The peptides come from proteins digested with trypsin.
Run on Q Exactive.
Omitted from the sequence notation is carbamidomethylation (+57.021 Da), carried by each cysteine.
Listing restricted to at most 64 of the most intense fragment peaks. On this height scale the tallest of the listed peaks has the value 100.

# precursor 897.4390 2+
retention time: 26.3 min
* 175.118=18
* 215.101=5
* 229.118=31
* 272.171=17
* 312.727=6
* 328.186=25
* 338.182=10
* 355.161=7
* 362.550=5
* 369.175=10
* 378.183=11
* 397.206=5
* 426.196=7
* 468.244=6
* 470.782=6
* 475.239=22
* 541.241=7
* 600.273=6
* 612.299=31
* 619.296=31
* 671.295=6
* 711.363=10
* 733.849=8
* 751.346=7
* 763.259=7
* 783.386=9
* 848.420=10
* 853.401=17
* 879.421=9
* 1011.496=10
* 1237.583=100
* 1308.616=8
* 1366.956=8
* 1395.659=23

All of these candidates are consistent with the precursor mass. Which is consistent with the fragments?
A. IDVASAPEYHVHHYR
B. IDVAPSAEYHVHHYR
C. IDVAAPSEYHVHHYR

Candidate A. Number of matched b and y ions: 15 for A, 12 for B and 12 for C.

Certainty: firm
Ions assigned: 175.12 is y1 | 338.18 is y2 | 475.24 is y3 | 612.30 is y4 | 711.36 is y5 | 848.42 is y6 | 1011.50 is y7 | 1237.58 is y9 | 619.30 is y9²⁺ | 1308.62 is y10 | 1395.66 is y11 | 733.85 is y12²⁺ | 229.12 is b2 | 328.19 is b3 | 783.39 is b8 | 468.24 is b5-H2O | 215.10 is int(DV)